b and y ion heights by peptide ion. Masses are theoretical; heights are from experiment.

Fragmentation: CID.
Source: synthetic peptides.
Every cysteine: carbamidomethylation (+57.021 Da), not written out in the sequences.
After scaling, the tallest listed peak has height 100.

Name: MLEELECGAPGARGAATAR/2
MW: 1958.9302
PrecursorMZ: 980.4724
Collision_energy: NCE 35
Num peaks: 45
347.204 3 y3+
374.174 6 b3+
418.241 6 y4+
464.260 9 y10++
489.278 7 y5+
499.778 5 y11++
503.217 9 b4+
528.289 12 y12++
546.299 34 y6+
608.304 79 y13++
616.301 8 b5+
672.826 8 y14++
702.401 6 y7+
707.826 3 b13++
729.368 79 y15++
736.337 3 b14++
745.344 8 b6+
773.438 7 y8+
793.889 100 y16++
807.374 2 b16++
830.459 2 y9+
858.410 19 y17++
893.417 11 b18++
905.374 15 b7+
914.952 14 y18++
927.512 35 y10+
962.396 95 b8+
998.549 3 y11+
1033.433 13 b9+
1055.570 5 y12+
1130.486 2 b10+
1187.507 2 b11+
1215.601 6 y13+
1258.544 3 b12+
1344.644 3 y14+
1414.645 15 b13+
1457.728 1 y15+
1471.667 3 b14+
1542.704 5 b15+
1586.770 2 y16+
1613.741 8 b16+
1714.789 4 b17+
1715.813 2 y17+
1785.826 27 b18+
1828.897 1 y18+

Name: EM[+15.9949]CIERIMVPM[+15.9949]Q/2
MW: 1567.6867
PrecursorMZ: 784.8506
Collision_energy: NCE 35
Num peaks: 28
277.085 1 b2+
294.112 2 y2+
391.165 70 y3+
418.175 1 b6++
437.116 1 b3+
445.733 1 y7++
490.233 6 y4+
510.254 1 y8++
540.238 1 b8++
550.200 1 b4+
589.772 1 b9++
621.273 2 y5+
638.298 14 b10++
646.812 1 y10++
679.243 1 b5+
711.816 3 b11++
720.329 1 y11++
734.358 1 y6+
835.344 1 b6+
890.459 1 y7+
948.428 2 b7+
1019.501 1 y8+
1079.468 8 b8+
1132.585 1 y9+
1178.537 100 b9+
1275.589 1 b10+
1292.616 1 y10+
1422.625 1 b11+

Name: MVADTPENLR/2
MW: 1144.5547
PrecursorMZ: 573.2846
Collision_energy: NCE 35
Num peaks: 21
175.119 7 y1+
231.116 34 b2+
288.203 28 y2+
302.153 11 b3+
314.674 1 y5++
365.198 4 y6++
402.246 5 y3+
417.180 16 b4+
458.230 11 y8++
507.764 8 y9++
518.228 35 b5+
531.289 4 y4+
615.281 1 b6+
628.341 66 y5+
729.389 30 y6+
744.323 1 b7+
844.416 26 y7+
858.366 9 b8+
915.453 100 y8+
971.450 5 b9+
1014.521 3 y9+

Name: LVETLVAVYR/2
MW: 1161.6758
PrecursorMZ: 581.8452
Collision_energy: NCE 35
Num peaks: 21
175.119 2 y1+
213.160 14 b2+
304.182 1 y5++
338.182 34 y2+
342.202 6 b3+
411.248 1 y7++
437.251 31 y3+
443.250 14 b4+
475.769 6 y8++
508.288 58 y4+
525.303 2 y9++
556.334 61 b5+
607.356 100 y5+
655.403 38 b6+
720.440 14 y6+
726.440 25 b7+
821.488 19 y7+
825.508 25 b8+
950.531 47 y8+
988.571 8 b9+
1049.599 1 y9+